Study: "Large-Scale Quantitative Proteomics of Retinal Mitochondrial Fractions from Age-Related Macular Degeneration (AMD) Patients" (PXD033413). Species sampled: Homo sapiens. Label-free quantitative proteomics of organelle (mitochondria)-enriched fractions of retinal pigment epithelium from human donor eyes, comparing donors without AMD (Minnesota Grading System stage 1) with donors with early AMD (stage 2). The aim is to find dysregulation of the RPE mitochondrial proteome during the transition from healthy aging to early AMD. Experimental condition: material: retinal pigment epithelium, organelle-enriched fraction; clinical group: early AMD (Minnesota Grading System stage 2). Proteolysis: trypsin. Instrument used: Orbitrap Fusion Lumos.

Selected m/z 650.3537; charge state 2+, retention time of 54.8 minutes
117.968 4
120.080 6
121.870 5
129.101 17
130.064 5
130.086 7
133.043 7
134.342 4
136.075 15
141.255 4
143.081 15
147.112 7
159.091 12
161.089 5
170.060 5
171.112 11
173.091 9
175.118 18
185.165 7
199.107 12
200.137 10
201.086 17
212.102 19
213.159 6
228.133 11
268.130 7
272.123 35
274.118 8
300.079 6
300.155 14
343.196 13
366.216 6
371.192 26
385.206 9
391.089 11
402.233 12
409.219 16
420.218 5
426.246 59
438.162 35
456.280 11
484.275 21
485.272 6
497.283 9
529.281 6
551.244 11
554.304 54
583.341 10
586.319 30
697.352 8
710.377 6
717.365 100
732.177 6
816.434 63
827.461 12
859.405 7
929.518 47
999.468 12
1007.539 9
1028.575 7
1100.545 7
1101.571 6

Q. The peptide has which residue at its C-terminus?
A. R (arginine).

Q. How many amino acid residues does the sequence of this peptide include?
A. 13 residues in total.

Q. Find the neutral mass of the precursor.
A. 1298.693 Da, found by subtracting 1.00728 from the m/z and multiplying the difference by 2.

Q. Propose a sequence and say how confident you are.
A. AAEVLVYGAPPGR
Estimated probability: 0.99

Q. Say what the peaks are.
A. 136.075 (Y immonium); 143.081 (b2+); 173.091 (internal AE-CO); 175.118 (y1+); 185.165 (internal VL-CO); 201.086 (internal AE); 213.159 (internal VL); 272.123 (b3+); 300.155 (internal AEV); 343.196 (a4+); 371.192 (b4+); 409.219 (y4-NH3+); 426.246 (y4+); 456.280 (a5+); 484.275 (b5+); 497.283 (y5+); 554.304 (y6+); 583.341 (b6+); 717.365 (y7+); 816.434 (y8+); 929.518 (y9+); 1028.575 (y10+)

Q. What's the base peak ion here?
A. The ion at m/z 717.365 is y7+, corresponding to the last 7 residues (YGAPPGR), charge 1+.